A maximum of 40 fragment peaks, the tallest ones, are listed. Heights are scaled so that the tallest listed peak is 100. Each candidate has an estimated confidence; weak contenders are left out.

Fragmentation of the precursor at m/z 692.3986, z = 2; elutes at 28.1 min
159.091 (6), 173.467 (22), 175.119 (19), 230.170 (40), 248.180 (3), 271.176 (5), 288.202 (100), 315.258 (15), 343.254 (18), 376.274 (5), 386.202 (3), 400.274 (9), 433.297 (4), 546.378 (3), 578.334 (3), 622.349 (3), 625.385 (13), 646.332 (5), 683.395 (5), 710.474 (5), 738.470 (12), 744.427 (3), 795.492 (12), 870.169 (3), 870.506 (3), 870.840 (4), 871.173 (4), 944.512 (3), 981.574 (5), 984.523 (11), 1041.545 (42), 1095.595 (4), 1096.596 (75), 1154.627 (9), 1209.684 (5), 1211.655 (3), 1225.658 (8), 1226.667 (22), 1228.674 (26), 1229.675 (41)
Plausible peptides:
  (+229.16)-IGPQIGWDLR: 99%
Modifications: a TMT 6/10/11-plex tag on the N-terminus
Chemical formula: C61[13C]4H103N16[15N]O16
Calculated monoisotopic mass: 1382.7873 Da
Error: -3.4 ppm
Matched intensity: 69%
Bonds covered: 8 of 9
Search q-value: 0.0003
Observed mass: 1382.783 Da
Stretches of unproven order: P3-Q4
Matched peaks:
| m/z | ion |
|---|---|
| 159.091 | imm(W) |
| 175.119 | y1+ |
| 230.170 | tag ion |
| 271.176 | y2-NH3+ |
| 288.202 | y2+ |
| 315.258 | a1+ |
| 343.254 | b1+ |
| 386.202 | y3-NH3+ |
| 400.274 | b2+ |
| 625.385 | b4+ |
| 646.332 | y5+ |
| 683.395 | p-H2O++ |
| 710.474 | a5+ |
| 738.470 | b5+ |
| 795.492 | b6+ |
| 981.574 | b7+ |
| 984.523 | y8+ |
| 1041.545 | y9+ |
| 1096.596 | b8+ |
| 1209.684 | b9+ |

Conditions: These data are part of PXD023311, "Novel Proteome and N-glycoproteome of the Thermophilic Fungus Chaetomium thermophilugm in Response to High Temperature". The sample was taken from Thermochaetoides thermophila. Experimental condition: strain: CGMCC 3.17990; material: mycelium; medium: CCM medium; time: 3 days growth; temperature: 30, 50 and 55 °C mixed in one TMT set; fraction: 18. Digested with trypsin. The fragmentation method was HCD, and the measurements were made on Q Exactive Plus.